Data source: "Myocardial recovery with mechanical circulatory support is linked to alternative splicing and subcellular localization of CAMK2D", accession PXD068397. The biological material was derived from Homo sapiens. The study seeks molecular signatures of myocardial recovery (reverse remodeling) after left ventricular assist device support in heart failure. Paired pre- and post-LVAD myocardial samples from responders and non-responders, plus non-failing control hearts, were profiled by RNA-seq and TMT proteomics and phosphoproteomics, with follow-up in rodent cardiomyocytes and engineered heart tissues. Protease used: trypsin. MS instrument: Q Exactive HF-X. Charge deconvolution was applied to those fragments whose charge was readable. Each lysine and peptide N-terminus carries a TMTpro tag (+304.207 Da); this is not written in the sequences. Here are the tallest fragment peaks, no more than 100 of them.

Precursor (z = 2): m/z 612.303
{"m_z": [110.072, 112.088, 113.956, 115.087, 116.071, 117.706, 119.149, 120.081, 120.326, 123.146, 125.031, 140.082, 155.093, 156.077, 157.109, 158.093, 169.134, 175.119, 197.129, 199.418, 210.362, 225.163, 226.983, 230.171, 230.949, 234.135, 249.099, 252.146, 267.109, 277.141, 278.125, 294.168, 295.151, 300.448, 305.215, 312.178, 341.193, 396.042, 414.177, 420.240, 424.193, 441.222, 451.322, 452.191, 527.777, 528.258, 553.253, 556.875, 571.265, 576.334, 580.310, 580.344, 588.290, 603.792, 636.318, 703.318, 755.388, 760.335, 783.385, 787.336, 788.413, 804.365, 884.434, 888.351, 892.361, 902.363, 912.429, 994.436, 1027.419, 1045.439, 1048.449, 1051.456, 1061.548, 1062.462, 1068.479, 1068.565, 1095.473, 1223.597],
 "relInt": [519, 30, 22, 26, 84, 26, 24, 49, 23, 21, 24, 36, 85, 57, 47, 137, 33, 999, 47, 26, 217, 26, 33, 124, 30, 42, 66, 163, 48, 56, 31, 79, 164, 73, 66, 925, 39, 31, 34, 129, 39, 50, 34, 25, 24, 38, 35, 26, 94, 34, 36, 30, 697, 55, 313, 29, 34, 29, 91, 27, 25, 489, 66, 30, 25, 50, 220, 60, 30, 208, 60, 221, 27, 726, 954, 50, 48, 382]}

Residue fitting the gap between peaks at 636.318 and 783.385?
Peak-to-peak difference 147.067; matches phenylalanine (F), residue mass 147.068.

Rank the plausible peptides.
{"DTDFEHR": "99%"}

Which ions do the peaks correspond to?
110.072 [Imm-H], 112.088 [Imm-R-NH3], 120.081 [Imm-F], 157.109 [y1-H2O], 158.093 [y1-NH3], 175.119 [y1], 249.099 [int. EH-H2O], 267.109 [int. EH], 294.168 [y2-H2O], 295.151 [y2-NH3], 305.215 [tag ion], 312.178 [y2], 414.177 [int. FEH], 420.240 [b1], 424.193 [y3-NH3], 441.222 [y3], 571.265 [y4-NH3], 588.290 [y4], 603.792 [precursor-NH3^2], 636.318 [b3], 703.318 [y5], 755.388 [a4], 783.385 [b4], 787.336 [y6-NH3], 804.365 [y6], 884.434 [a5], 912.429 [b5], 1223.597 [precursor]

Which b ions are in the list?
b1, b3, b4 and b5.